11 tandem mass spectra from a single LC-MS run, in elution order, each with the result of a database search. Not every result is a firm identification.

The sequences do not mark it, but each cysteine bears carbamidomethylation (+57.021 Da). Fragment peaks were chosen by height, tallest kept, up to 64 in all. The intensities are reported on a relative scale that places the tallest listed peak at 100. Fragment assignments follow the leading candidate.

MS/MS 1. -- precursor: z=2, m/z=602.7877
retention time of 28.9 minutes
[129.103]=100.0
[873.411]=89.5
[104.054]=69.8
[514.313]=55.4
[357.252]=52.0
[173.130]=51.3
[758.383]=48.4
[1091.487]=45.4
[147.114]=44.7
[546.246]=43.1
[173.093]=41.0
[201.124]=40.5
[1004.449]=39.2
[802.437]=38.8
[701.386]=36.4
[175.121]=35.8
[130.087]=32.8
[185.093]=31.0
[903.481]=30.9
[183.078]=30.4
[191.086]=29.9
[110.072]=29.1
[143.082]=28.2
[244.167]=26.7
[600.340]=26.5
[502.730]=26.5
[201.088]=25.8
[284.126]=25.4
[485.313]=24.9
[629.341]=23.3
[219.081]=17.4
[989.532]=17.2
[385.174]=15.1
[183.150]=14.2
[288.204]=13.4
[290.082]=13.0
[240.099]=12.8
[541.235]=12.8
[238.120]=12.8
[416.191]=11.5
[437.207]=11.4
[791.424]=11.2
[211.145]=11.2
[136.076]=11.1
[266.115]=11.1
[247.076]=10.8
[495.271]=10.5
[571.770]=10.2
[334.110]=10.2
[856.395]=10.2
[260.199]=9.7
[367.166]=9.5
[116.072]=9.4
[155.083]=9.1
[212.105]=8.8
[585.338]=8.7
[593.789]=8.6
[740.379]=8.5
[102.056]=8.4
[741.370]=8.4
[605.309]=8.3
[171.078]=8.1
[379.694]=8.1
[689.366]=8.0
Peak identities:
y1-H2O+: 129.103
y7+: 873.411
immonium M: 104.054
y4+: 514.313
a2+: 173.130
y6+: 758.383
y9+: 1091.487
y1+: 147.114
y9++: 546.246
b2+: 201.124
y8+: 1004.449
y1-NH3+: 130.087
int SM-CO: 191.086
y2+: 244.167
y8++: 502.730
y5+: 629.341
int SM: 219.081
y7++: 437.207
int MD: 247.076
int SMD: 334.110
y6-H2O+: 740.379
immonium E: 102.056
y6++: 379.694
Leading candidate: LSMDEDNRPK [very strong, 99%]
Formula: C48H81N15O19S
Precursor error: +4.5 ppm
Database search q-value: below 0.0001
Order not shown by the fragments: N7-R8

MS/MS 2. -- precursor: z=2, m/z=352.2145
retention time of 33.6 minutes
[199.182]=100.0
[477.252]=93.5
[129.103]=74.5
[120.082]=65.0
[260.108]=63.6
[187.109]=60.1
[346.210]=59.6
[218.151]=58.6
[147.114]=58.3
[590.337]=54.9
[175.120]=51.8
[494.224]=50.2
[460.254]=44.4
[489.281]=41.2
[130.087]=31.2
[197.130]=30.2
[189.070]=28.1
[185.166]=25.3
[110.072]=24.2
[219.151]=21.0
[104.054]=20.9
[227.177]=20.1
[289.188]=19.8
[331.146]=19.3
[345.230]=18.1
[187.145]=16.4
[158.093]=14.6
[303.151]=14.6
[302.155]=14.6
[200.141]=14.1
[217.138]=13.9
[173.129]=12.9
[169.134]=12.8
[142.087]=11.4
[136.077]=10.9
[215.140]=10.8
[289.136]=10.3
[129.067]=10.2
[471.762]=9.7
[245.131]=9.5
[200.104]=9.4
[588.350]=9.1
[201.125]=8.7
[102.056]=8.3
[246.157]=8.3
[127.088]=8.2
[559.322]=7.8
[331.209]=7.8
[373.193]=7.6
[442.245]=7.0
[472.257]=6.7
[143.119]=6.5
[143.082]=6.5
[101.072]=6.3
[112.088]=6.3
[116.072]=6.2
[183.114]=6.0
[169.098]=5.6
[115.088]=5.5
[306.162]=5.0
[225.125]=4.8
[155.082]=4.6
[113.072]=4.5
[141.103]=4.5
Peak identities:
a2+: 199.182
y5+: 477.252
y1-H2O+: 129.103
int MGA: 260.108
y4+: 346.210
y2+: 218.151
y1+: 147.114
y6+: 590.337
y1-NH3+: 130.087
immonium M: 104.054
b2+: 227.177
y3+: 289.188
int MGAA: 331.146
int LMG: 302.155
y2-H2O+: 200.141
int GAA: 200.104
y2-NH3+: 201.125
int LMGA: 373.193
Leading candidate: ILMGAAK [very strong, 99%]
Formula: C31H58N8O8S
Precursor error: +6.6 ppm
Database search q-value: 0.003
Order not shown by the fragments: none

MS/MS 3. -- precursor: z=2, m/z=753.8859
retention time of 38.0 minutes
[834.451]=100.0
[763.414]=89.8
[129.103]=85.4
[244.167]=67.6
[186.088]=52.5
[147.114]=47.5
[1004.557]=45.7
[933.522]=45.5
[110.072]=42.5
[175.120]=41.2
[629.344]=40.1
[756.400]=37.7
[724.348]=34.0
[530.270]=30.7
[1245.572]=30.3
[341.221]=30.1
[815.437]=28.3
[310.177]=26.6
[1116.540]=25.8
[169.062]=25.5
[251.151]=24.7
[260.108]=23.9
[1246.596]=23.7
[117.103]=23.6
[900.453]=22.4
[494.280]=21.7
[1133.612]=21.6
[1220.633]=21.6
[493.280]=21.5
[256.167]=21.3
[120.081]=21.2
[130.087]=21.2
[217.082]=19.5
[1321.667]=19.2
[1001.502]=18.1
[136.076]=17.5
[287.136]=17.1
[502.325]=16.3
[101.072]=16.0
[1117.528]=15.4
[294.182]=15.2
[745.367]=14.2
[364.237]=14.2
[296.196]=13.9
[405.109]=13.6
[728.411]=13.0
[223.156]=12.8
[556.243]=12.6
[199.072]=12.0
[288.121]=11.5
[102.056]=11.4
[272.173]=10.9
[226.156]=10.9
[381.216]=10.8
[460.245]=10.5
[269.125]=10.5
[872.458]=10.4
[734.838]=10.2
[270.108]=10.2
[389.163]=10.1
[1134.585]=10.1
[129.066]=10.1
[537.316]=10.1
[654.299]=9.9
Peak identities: nothing assigned
Leading candidate: no reliable match

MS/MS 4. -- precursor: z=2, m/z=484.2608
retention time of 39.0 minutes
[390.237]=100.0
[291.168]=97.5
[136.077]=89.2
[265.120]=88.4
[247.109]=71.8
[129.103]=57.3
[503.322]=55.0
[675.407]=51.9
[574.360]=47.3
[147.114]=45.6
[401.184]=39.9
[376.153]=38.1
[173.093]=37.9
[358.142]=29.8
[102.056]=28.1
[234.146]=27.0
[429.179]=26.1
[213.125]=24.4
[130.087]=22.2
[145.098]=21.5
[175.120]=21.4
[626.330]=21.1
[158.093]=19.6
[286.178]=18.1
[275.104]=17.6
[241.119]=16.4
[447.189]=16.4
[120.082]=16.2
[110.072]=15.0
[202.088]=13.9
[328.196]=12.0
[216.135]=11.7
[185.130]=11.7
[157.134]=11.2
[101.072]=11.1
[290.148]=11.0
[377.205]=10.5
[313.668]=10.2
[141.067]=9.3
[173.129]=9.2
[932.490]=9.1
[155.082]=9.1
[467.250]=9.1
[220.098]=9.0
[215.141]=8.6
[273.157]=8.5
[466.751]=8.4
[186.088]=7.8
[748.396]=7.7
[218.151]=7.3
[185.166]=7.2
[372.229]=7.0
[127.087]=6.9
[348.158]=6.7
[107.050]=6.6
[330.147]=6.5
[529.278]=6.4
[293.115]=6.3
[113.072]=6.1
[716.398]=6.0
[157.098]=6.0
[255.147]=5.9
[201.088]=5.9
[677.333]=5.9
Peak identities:
y4+: 390.237
y3+: 291.168
immonium Y: 136.077
a2+: 265.120
y1-H2O+: 129.103
y5+: 503.322
y7+: 675.407
y6+: 574.360
y1+: 147.114
b3-H2O+: 376.153
int TA: 173.093
a1+: 102.056
y2+: 234.146
y1-NH3+: 130.087
int TA-CO: 145.098
int TAI: 286.178
b2-H2O+: 275.104
b4-H2O+: 447.189
y2-H2O+: 216.135
int AI: 185.130
int AI-CO: 157.134
int TA-H2O: 155.082
y3-H2O+: 273.157
y4-H2O+: 372.229
b2+: 293.115
int VG: 157.098
Leading candidate: EYTAIVGSK [very strong, 99%]
Formula: C43H70N10O15
Precursor error: +5.0 ppm
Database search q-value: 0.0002
Order not shown by the fragments: E1-Y2

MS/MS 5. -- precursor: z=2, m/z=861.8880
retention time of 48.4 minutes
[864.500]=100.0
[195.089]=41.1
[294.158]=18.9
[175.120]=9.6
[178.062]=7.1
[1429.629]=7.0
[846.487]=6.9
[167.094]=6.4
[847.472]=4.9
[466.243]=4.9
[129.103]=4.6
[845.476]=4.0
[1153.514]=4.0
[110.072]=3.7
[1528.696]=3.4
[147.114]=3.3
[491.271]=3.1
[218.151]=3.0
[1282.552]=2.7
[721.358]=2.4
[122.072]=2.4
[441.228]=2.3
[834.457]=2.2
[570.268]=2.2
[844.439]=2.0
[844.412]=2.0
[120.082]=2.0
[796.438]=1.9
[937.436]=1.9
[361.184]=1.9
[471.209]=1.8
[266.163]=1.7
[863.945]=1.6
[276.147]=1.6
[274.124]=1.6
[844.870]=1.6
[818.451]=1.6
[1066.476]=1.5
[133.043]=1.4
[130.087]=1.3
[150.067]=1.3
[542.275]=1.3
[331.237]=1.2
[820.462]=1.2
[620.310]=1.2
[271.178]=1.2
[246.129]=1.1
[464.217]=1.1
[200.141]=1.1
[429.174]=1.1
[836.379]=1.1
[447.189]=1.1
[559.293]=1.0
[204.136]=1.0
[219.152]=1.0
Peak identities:
b2+: 195.089
b3+: 294.158
y12+: 1429.629
a2+: 167.094
y1-H2O+: 129.103
y10+: 1153.514
immonium H: 110.072
y13+: 1528.696
y1+: 147.114
y4+: 491.271
y2+: 218.151
y11+: 1282.552
y6+: 721.358
b4+: 441.228
b5+: 570.268
immonium F: 120.082
y8+: 937.436
a3+: 266.163
b3-H2O+: 276.147
y9+: 1066.476
immonium C(cam): 133.043
y1-NH3+: 130.087
a5+: 542.275
y3+: 331.237
y5+: 620.310
y2-H2O+: 200.141
y7+: 836.379
Leading candidate: GHVFESETDTECIAK [very strong, 99%]
Formula: C72H111N19O28S
Precursor error: +2.8 ppm
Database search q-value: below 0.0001
Order not shown by the fragments: G1-H2

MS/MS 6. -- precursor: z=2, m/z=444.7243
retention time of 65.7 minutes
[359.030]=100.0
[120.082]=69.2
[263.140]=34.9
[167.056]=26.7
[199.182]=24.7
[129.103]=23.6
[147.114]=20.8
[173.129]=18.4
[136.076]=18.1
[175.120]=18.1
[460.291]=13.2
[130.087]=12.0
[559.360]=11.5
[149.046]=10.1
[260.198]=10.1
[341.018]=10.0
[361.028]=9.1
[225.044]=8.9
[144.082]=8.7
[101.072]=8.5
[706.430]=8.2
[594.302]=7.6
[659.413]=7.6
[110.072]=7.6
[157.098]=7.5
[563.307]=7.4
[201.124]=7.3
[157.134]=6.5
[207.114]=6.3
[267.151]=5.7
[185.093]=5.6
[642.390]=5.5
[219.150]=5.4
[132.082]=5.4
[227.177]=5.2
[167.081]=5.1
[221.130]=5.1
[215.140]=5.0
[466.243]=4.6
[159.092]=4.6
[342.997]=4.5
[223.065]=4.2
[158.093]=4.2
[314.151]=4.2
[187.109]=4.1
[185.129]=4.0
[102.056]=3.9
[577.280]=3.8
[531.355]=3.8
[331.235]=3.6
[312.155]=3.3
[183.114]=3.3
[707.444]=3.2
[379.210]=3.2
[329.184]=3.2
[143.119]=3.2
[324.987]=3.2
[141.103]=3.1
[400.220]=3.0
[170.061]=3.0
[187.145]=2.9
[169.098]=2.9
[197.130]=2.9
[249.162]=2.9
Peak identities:
immonium F: 120.082
y1+: 175.120
immonium Q: 101.072
y5+: 594.302
a2+: 267.151
y4+: 466.243
y1-NH3+: 158.093
y5-NH3+: 577.280
y3+: 379.210
Leading candidate: FFQSFGR [strong, 95%]
Formula: C43H57N11O10
Precursor error: +5.7 ppm
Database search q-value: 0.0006
Order not shown by the fragments: F5-G6

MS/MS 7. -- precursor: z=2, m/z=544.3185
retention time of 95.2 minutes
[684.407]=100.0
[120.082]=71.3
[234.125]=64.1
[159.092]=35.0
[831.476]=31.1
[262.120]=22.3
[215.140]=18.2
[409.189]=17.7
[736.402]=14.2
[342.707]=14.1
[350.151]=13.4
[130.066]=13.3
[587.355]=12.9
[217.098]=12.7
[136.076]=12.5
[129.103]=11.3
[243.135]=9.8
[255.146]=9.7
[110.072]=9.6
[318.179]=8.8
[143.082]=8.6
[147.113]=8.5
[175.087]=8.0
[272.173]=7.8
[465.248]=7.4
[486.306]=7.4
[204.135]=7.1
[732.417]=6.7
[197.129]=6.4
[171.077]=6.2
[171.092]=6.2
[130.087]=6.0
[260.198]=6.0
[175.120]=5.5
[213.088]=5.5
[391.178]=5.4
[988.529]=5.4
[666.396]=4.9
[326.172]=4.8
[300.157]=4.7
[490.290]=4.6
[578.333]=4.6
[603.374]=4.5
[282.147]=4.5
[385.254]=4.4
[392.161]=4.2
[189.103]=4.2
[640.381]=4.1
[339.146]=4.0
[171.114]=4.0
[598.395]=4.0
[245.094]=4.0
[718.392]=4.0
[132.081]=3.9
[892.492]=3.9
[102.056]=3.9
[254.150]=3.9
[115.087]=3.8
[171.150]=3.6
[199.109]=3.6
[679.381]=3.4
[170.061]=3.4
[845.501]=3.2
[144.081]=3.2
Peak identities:
a2+: 215.140
y1-H2O+: 129.103
b2+: 243.135
y1+: 147.113
y6+: 732.417
y1-NH3+: 130.087
y2+: 260.198
y4+: 490.290
y5+: 603.374
a1+: 102.056
y7+: 845.501
Leading candidate: ELIEITELK [strong, 90%]
Formula: C49H86N10O17
Precursor error: +4.8 ppm
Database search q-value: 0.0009
Order not shown by the fragments: E1-L2, T6-E7

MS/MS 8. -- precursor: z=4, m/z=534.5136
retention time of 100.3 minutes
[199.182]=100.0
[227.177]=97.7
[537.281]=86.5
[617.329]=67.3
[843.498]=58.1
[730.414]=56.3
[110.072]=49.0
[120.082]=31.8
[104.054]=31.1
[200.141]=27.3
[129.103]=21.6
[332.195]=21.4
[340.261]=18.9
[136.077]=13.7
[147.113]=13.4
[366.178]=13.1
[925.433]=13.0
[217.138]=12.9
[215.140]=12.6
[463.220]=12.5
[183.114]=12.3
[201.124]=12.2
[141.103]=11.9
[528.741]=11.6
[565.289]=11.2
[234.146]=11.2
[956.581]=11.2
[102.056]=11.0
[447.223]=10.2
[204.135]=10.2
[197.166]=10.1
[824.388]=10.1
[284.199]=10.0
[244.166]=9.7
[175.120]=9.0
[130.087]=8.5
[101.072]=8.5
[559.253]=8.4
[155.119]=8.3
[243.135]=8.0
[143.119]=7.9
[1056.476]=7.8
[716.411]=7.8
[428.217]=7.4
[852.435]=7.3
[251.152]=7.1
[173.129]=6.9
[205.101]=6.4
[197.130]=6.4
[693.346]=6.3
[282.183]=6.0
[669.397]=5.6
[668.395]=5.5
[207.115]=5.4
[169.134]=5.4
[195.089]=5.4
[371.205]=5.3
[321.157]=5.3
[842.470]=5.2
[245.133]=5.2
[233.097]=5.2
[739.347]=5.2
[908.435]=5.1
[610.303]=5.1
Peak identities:
immonium H: 110.072
immonium M: 104.054
a2+: 200.141
y1-H2O+: 129.103
y1+: 147.113
int DLH: 366.178
y8+: 925.433
y8++: 463.220
y9++: 528.741
y5+: 565.289
y2+: 234.146
immonium E: 102.056
y7+: 824.388
y1-NH3+: 130.087
immonium Q: 101.072
y9+: 1056.476
y6+: 693.346
y3+: 371.205
Leading candidate: NLDLHMIEIMTMQHGHSK [very strong, 99%]
Formula: C90H147N27O27S3
Precursor error: +6.1 ppm
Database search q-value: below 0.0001
Order not shown by the fragments: N1-I9, H14-G15
Probably co-isolated: ILILGLDGAGK/2 at m/z 535.34, with y2+ 204.135, b2+ 227.177, y4+ 332.195, b3+ 340.261, y5+ 447.223, y7+ 617.329, y8+ 730.414, y9+ 843.498, y10+ 956.581

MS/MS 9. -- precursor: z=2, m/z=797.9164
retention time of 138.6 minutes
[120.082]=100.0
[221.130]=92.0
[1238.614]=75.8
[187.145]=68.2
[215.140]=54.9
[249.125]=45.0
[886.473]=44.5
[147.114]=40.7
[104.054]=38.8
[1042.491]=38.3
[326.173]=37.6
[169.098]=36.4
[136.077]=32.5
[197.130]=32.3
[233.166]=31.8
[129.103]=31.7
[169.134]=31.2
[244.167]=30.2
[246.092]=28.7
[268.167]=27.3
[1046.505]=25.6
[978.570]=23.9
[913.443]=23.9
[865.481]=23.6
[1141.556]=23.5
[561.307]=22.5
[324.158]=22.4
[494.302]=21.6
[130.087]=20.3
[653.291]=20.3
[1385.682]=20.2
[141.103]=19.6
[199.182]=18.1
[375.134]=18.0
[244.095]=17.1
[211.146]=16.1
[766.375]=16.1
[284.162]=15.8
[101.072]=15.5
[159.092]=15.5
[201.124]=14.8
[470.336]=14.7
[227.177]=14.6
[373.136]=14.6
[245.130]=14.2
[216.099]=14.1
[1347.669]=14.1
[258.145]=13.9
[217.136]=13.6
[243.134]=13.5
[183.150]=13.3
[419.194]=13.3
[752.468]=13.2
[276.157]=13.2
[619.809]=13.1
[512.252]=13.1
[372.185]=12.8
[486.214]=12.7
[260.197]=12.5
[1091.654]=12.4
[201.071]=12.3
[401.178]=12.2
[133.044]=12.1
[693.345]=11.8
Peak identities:
immonium F: 120.082
y1+: 147.114
immonium M: 104.054
y1-H2O+: 129.103
b2+: 246.092
y9+: 978.570
y8+: 865.481
y4+: 494.302
y1-NH3+: 130.087
b3+: 375.134
int NEE: 373.136
int SAV: 258.145
y2+: 260.197
y10+: 1091.654
Leading candidate: MNEELINSAVSFLK [very strong, 99%]
Formula: C70H115N17O23S
Precursor error: +6.9 ppm
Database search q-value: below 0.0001
Order not shown by the fragments: M1-N2, N7-V10, S11-F12
Probably co-isolated: TFTSLCPLDWVEK/2 at m/z 798.40, with b2+ 249.125, y2+ 276.157, y4+ 561.307, y7+ 886.473, y8+ 1046.505, y11+ 1347.669

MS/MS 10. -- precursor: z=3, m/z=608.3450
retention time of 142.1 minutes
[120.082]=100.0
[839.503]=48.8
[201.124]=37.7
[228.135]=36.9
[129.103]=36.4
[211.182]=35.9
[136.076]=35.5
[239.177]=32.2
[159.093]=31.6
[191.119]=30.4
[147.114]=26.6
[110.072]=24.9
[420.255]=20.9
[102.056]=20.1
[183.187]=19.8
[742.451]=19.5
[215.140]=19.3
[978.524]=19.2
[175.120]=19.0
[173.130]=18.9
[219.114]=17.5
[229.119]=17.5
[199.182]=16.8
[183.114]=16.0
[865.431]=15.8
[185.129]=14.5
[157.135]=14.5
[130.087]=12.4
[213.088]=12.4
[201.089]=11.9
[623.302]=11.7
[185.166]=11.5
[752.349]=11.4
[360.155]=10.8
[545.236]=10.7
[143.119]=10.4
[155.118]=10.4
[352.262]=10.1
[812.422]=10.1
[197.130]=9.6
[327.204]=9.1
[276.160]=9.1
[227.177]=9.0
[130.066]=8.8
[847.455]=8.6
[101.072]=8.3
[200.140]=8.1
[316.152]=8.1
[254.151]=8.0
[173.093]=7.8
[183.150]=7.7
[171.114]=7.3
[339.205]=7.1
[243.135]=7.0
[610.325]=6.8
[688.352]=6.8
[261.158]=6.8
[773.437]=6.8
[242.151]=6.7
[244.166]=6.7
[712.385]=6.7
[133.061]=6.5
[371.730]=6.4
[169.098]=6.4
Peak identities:
immonium F: 120.082
y8+: 839.503
b2+: 228.135
y1-H2O+: 129.103
y1+: 147.114
y8++: 420.255
y7+: 742.451
y1-NH3+: 130.087
int PDF: 360.155
int PDFAN: 545.236
b3+: 327.204
immonium Q: 101.072
a2+: 200.140
int PLQ: 339.205
y7++: 371.730
Leading candidate: INVPDFANLPPLQLGSK [strong, 90%]
Formula: C84H135N21O24
Precursor error: +7.8 ppm
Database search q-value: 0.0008
Order not shown by the fragments: I1-N2, P4-L9, P11-S16

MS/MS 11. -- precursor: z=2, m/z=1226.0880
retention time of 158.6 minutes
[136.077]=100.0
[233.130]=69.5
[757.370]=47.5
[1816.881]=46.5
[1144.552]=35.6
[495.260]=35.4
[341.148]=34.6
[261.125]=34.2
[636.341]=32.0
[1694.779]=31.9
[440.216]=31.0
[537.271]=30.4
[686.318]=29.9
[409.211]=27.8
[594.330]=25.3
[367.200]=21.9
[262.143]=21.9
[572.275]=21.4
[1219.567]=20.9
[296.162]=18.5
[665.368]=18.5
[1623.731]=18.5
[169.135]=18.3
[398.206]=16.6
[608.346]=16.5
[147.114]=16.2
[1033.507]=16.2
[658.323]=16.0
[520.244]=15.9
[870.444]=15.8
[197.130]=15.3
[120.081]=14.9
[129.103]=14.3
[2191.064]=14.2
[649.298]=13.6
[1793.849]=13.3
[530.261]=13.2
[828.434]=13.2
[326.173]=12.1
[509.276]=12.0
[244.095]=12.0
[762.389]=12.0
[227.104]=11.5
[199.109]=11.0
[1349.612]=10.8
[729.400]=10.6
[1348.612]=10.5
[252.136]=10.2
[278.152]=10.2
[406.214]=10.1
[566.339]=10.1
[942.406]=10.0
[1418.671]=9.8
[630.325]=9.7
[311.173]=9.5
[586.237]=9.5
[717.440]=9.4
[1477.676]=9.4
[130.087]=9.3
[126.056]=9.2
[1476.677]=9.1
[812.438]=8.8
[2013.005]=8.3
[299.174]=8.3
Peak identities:
immonium Y: 136.077
a2+: 233.130
y20++: 1144.552
int PPTAQ: 495.260
b2+: 261.125
y14+: 1694.779
y5+: 686.318
y3+: 409.211
int PPTAQV: 594.330
int PPTA: 367.200
y2+: 262.143
y4+: 572.275
y10+: 1219.567
int PPT: 296.162
y13+: 1623.731
int PTAQ: 398.206
y1+: 147.114
y8+: 1033.507
b6+: 658.323
y7+: 870.444
immonium F: 120.081
y1-H2O+: 129.103
y19+: 2191.064
y15+: 1793.849
b5+: 530.261
b8+: 828.434
int PT: 199.109
y11+ M+1: 1349.612
y11+: 1348.612
int PPT-H2O: 278.152
b13+: 1418.671
a6+: 630.325
y12+ M+1: 1477.676
y1-NH3+: 130.087
y12+: 1476.677
int AQV: 299.174
Leading candidate: YPPTAQVAFQEGEYLANYFDK [very strong, 99%]
Formula: C115H159N25O35
Precursor error: +7.5 ppm
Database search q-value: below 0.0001
Order not shown by the fragments: P3-A5, G12-E13, L15-A16

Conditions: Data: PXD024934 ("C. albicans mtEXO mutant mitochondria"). The biological source of the sample is Candida albicans. Conditions of this sample: material: isolated mitochondria; extract: FASP trypsin digest. Protease for the digest: trypsin. The instrument in this experiment was LTQ Orbitrap Elite; ions were fragmented by HCD.